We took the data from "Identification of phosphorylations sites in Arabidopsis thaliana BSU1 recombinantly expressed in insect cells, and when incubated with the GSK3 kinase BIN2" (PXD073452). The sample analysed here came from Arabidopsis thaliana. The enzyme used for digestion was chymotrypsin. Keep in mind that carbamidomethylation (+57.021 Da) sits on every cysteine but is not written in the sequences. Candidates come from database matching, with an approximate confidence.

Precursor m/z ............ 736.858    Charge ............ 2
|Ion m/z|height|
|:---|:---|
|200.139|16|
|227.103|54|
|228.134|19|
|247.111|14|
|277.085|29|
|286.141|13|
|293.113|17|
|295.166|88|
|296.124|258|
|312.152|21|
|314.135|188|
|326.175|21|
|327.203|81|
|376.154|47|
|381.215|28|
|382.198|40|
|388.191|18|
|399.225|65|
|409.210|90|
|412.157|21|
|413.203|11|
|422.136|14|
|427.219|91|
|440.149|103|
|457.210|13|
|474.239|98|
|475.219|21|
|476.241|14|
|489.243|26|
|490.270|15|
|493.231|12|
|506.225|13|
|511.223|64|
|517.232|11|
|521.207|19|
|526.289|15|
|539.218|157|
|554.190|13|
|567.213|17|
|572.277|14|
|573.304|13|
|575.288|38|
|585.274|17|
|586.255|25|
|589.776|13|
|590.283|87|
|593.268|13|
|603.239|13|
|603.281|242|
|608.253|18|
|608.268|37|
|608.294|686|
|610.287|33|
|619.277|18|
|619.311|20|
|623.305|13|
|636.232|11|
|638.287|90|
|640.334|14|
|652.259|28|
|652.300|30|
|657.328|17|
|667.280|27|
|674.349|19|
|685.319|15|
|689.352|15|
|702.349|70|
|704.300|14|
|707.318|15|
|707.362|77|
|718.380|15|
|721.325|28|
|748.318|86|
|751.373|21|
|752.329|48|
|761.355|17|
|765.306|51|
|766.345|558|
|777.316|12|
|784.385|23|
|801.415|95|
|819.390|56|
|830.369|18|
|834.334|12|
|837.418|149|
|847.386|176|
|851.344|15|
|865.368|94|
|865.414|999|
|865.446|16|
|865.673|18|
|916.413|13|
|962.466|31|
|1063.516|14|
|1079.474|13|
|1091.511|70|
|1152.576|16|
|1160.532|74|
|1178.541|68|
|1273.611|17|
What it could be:
1. NLVM[+15.9949]EYVPESLY | 99%
Formula: C67H101N13O22S
Theoretical neutral mass: 1471.6905 Da
Matched intensity: 73%
Neutral mass: 1471.701 Da
Order not fixed by the main ion series: N1-L2, L11-Y12
Ions assigned: 200.14 a(2) | 227.10 int. PE | 228.13 b(2) | 247.11 int. VM[+15.9949] | 277.09 int. M[+15.9949]E | 293.11 int. EY | 295.17 y(2) | 296.12 int. PES-H2O | 314.14 int. PES | 327.20 b(3) | 376.15 int. VM[+15.9949]E | 382.20 y(3) | 413.20 int. VPES | 422.14 int. M[+15.9949]EY-H2O | 427.22 int. PESL | 440.15 int. M[+15.9949]EY | 457.21 b(4)-NH3 | 474.24 b(4) | 493.23 y(4)-H2O | 539.22 int. VM[+15.9949]EY | 575.29 a(5) | 585.27 b(5)-H2O | 586.26 b(5)-NH3 | 590.28 y(5)-H2O | 603.28 b(5) | 608.29 y(5) | 689.35 y(6)-H2O | 702.35 b(6)-CH4SO | 707.36 y(6) | 766.35 b(6) | 801.42 b(7)-CH4SO | 837.42 a(7) | 865.41 b(7) | 962.47 b(8) | 1063.52 a(9) | 1091.51 b(9) | 1160.53 b(10)-H2O | 1178.54 b(10) | 1273.61 b(11)-H2O